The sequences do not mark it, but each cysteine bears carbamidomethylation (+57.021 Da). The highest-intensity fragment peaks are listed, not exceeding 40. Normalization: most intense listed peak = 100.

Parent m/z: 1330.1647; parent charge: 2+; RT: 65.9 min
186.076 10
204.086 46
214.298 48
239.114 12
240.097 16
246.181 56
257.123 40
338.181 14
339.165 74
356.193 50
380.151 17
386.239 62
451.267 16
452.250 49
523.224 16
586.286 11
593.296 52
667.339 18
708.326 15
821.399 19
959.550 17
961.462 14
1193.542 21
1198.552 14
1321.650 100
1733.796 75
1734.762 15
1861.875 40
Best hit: QQVISEIKGNQQLEQDLDTMDVK (good, 90%)
Chemical formula: C111H187N31O42S
Theoretical neutral mass: 2658.3171 Da
Intensity explained: 71%
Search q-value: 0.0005
Source protein: Ras GTPase-activating-like protein IQGAP1 (DPMN_106592, A0A9D4K591)
Organism: Dreissena polymorpha
Ions assigned:
186.076 10 unknown
204.086 46 unknown
214.298 48 unknown
239.114 12 b2-H2O
240.097 16 b2-NH3
246.181 56 y2
257.123 40 b2
338.181 14 b3-H2O
339.165 74 b3-NH3
356.193 50 b3
380.151 17 unknown
386.239 62 unknown
451.267 16 b4-H2O
452.250 49 b4-NH3
523.224 16 unknown
586.286 11 unknown
593.296 52 y5
667.339 18 b6-H2O
708.326 15 y6
821.399 19 y7
959.550 17 unknown
961.462 14 unknown
1193.542 21 y10
1198.552 14 unknown
1321.650 100 precursor-NH3(2+)
1733.796 75 y15
1734.762 15 unknown
1861.875 40 y16

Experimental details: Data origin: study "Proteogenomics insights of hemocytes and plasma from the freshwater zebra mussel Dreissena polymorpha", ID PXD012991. The sample material stems from Dreissena polymorpha. Digested with trypsin. The instrument was Q Exactive.